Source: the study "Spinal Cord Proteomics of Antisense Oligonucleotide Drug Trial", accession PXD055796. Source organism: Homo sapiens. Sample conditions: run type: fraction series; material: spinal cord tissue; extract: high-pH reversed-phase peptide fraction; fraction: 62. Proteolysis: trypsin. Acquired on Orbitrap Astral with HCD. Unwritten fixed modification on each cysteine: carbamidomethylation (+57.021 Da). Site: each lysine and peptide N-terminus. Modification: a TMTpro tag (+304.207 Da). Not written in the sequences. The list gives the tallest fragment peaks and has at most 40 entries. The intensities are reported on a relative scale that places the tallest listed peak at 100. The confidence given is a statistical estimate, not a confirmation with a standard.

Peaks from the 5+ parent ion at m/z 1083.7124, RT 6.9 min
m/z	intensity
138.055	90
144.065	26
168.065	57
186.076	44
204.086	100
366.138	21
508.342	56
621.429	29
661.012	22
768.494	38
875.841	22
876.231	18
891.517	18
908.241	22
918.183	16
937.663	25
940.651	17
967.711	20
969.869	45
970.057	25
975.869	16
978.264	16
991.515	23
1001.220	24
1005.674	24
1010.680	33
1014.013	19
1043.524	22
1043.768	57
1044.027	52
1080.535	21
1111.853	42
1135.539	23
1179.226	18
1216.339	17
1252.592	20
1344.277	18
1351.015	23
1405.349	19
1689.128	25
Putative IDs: no reliable match
Neutral mass: 5413.526 Da